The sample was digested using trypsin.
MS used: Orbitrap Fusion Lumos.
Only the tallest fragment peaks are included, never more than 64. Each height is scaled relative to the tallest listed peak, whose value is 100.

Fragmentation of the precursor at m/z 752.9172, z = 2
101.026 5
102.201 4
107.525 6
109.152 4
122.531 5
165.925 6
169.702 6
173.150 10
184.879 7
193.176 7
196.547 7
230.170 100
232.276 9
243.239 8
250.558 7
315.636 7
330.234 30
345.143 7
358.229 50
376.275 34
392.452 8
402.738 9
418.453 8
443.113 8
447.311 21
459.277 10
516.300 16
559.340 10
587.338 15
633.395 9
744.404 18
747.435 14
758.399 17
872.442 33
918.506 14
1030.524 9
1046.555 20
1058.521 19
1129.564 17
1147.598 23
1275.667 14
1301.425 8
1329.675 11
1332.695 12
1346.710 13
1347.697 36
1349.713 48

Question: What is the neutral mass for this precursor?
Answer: Multiplying (m/z − 1.00728) by 2 gives a neutral mass of 1503.820 Da.

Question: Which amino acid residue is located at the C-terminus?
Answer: Residue: lysine (K).

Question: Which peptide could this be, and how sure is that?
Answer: [+229.1629]-QTGAGNNWAK[+229.1629]
Certainty: 0.99

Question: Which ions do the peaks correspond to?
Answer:
y1: 376.275
y2: 447.311
y3: 633.395
y4: 747.435
y6: 918.506
y8: 1046.555
y9: 1147.598
b1: 358.229
b2: 459.277
b3: 516.300
b4: 587.338
b6: 758.399
b7: 872.442
b8: 1058.521
b9: 1129.564
a1: 330.234
a4: 559.340
a8: 1030.524
p-NH3++: 744.404
cleaved tag: 230.170

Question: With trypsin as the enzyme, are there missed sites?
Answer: No.